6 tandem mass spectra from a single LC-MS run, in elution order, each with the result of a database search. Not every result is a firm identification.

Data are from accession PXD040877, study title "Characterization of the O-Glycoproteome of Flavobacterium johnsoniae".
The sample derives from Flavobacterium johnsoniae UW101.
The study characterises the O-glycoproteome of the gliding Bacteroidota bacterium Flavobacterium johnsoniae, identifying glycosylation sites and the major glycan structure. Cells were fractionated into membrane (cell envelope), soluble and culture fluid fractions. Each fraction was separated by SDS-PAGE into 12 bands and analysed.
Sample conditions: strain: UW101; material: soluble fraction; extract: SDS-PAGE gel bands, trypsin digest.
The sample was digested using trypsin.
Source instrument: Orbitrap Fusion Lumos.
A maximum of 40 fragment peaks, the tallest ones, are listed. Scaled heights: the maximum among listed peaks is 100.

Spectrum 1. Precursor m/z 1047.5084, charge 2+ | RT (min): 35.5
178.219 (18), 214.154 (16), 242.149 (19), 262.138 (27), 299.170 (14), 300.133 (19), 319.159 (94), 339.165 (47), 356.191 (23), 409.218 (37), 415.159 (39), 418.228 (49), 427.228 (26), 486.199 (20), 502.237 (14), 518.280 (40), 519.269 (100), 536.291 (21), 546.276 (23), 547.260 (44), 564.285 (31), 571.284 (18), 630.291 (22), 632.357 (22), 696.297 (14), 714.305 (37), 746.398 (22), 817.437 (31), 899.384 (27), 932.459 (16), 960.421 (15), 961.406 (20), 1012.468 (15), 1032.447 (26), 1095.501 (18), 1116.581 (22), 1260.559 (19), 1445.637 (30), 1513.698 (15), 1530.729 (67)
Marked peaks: 519.269 (y5+); 319.159 (y3+); 1530.729 (y14+); 418.228 (y4+); 339.165 (b3-NH3+); 547.260 (b5-NH3+); 415.159 (int. PW[+15.9949]D); 714.305 (int. PW[+15.9949]DALD); 409.218 (b4-H2O+); 817.437 (y8+); 564.285 (b5+); 1445.637 (b13-NH3+); 262.138 (y2+); 1032.447 (b9-NH3+); 427.228 (b4+); 356.191 (b3+); 546.276 (b5-H2O+); 1116.581 (y11+); 746.398 (y7+); 630.291 (b11-H2O++); 632.357 (y6+); 536.291 (a5+); 961.406 (b8-NH3+); 486.199 (int. PW[+15.9949]DA); 242.149 (b2+); 300.133 (int. PW[+15.9949]); 1260.559 (b11-NH3+); 214.154 (a2+); 932.459 (y9+); 960.421 (b8-H2O+); 1513.698 (y14-NH3+); 299.170 (int. LNA)
Ranking: {"QLNAHPW[+15.9949]DALDANLTVGDK": "75%"}

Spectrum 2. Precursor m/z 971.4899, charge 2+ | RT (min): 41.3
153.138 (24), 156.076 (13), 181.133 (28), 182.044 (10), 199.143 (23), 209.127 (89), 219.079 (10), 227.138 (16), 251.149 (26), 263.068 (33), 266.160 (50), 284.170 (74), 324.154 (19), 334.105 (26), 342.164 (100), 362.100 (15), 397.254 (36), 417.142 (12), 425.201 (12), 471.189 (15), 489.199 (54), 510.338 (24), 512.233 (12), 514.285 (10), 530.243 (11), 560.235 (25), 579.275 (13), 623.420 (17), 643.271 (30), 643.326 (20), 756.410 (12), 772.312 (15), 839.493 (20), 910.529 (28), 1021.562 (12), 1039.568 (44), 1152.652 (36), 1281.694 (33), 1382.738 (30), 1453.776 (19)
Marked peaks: 342.164 (b3+); 209.127 (b2-H2O+); 284.170 (y2+); 489.199 (b4+); 266.160 (y2-H2O+); 1039.568 (y9+); 397.254 (y3+); 1152.652 (y10+); 263.068 (int. DM[+15.9949]); 1281.694 (y11+); 643.271 (b6-H2O+); 1382.738 (y12+); 910.529 (y8+); 251.149 (int. LH); 334.105 (int. ADM[+15.9949]); 560.235 (b5+); 510.338 (y4+); 199.143 (a2+); 839.493 (y7+); 1453.776 (y13+); 324.154 (b3-H2O+); 623.420 (y5+); 227.138 (b2+); 772.312 (b7-H2O+); 471.189 (b4-H2O+); 1021.562 (y9-H2O+); 425.201 (b4-CH4SO+); 219.079 (int. M[+15.9949]A)
Ranking: {"[+42.0106]-LADM[+15.9949]ATEIEASELLLHK": "85%"}

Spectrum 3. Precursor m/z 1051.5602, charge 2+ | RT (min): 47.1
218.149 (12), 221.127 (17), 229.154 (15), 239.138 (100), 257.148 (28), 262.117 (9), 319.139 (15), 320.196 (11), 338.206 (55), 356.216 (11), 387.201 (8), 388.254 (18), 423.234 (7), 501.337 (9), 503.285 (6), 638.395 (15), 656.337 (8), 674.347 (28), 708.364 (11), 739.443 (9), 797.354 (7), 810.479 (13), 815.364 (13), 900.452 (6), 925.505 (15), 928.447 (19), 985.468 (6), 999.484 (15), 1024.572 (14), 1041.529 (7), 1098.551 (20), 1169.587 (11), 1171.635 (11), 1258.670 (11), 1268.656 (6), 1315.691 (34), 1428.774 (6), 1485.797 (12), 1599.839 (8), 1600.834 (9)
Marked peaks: 239.138 (b2-H2O+); 338.206 (b3-H2O+); 1315.691 (y13+); 257.148 (b2+); 674.347 (b6+); 388.254 (y4+); 319.139 (int. FNG); 925.505 (y9+); 638.395 (y6+); 229.154 (a2+); 1024.572 (y10+); 810.479 (y8+); 1485.797 (y15+); 218.149 (y2+); 1171.635 (y11+); 1258.670 (y12+); 356.216 (b3+); 501.337 (y5+); 1600.834 (y16+ isotope); 739.443 (y7+); 262.117 (int. FN); 656.337 (b6-H2O+); 1599.839 (y16+); 423.234 (int. ATHI); 1428.774 (y14+); 503.285 (b4+)
Ranking: {"[+42.0106]-ITVFNGLGSFVDATHIAVAK": "80%"}

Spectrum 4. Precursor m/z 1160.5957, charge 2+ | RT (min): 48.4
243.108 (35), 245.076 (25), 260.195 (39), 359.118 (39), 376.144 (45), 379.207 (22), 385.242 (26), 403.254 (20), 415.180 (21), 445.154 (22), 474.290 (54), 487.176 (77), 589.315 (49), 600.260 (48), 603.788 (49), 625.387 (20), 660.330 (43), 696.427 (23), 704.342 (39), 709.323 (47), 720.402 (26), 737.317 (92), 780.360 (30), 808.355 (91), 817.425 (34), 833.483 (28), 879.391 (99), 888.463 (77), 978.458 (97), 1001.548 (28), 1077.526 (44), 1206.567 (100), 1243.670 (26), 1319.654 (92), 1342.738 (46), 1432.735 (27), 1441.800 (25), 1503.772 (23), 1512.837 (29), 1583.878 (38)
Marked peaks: 1206.567 (b11+); 879.391 (b8+); 978.458 (b9+); 737.317 (b6+); 1319.654 (b12+); 808.355 (b7+); 487.176 (b4+); 888.463 (y8+); 474.290 (y4+); 589.315 (y5+); 603.788 (b11++); 600.260 (b5+); 709.323 (a6+); 1342.738 (y12+); 1077.526 (b10+); 660.330 (b12++); 359.118 (b3+); 704.342 (y6+); 260.195 (y2+); 1583.878 (y15+); 243.108 (int. NQ); 817.425 (y7+); 780.360 (a7+); 1512.837 (y14+); 1001.548 (y9+); 1432.735 (b13+); 1243.670 (y11+); 385.242 (y3-H2O+); 245.076 (b2+); 1441.800 (y13+); 1503.772 (b14+); 379.207 (int. QLH); 445.154 (int. DDAE[+14.0157]); 415.180 (int. ALDD); 403.254 (y3+)
Ranking: {"DENQLHAAVVELIALDDAE[+14.0157]IK": "90%"}

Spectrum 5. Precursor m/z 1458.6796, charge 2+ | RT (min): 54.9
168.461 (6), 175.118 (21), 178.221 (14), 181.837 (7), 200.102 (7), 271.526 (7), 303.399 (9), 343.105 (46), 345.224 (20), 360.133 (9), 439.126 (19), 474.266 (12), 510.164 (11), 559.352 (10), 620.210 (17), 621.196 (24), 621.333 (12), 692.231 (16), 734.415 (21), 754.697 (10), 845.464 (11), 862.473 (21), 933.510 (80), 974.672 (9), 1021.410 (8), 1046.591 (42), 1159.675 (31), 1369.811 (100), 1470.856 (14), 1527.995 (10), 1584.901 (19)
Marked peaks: 1369.811 (y12+); 933.510 (y8+); 343.105 (b3-NH3+); 1046.591 (y9+); 1159.675 (y10+); 621.196 (b5-NH3+); 734.415 (y6+); 175.118 (y1+); 862.473 (y7+); 345.224 (y3+); 1584.901 (y14+); 439.126 (int. C[+57.0215]YD); 620.210 (b5-H2O+); 692.231 (b6-NH3+); 1470.856 (y13+); 621.333 (y5+); 474.266 (y4+); 510.164 (int. AC[+57.0215]YD); 360.133 (b3+); 200.102 (b2+)
Ranking: {"QAC[+57.0215]YDAMNDDFNTPILIAQLFEAVR picked at isotope +1": "98%"}

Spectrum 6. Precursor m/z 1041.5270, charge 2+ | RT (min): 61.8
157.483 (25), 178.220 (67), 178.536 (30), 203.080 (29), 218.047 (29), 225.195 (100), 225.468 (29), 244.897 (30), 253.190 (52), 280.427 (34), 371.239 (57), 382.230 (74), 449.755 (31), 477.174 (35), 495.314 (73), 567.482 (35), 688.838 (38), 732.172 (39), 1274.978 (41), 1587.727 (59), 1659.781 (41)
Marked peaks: 225.195 (a2+); 382.230 (b3+); 495.314 (b4+); 1587.727 (y13+); 371.239 (y3+); 253.190 (b2+)
Ranking: {"[+26.0157]-IIELMEAVDNWIEEPVR": "40%"}